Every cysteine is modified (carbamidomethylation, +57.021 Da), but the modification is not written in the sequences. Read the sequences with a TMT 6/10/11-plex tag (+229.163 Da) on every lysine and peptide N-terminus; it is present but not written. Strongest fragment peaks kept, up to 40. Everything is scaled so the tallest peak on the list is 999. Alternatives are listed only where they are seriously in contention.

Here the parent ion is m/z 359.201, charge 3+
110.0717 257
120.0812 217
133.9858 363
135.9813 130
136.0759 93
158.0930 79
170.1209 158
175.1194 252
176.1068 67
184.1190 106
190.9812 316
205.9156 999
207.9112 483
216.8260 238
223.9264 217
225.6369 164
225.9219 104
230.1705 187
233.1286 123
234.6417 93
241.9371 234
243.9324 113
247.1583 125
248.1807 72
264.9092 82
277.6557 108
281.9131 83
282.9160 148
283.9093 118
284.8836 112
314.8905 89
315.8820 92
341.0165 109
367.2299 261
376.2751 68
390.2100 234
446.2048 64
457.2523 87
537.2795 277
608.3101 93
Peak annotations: 537.2795 -> y4, 367.2299 -> b1, 110.0717 -> imm H, 175.1194 -> y1, 390.2100 -> y3, 120.0812 -> imm F, 230.1705 -> tag ion, 225.6369 -> b2-H2O^2, 184.1190 -> b1^2, 608.3101 -> y5, 234.6417 -> b2^2, 158.0930 -> y1-NH3
Best candidate: HTAFTNR [99%]
Share of listed intensity explained: 31%
Bonds covered: 5 of 6
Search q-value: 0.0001
Measured neutral mass: 1074.581 Da

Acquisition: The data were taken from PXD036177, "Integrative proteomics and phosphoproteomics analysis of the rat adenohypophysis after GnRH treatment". Origin (species): Rattus norvegicus. Conditions of this sample: material: adenohypophysis; multiplexed conditions: negative control and GnRH (gonadorelin) treated. The proteins had been digested by trypsin. Tandem mass spectra were obtained on Q Exactive HF by means of HCD fragmentation.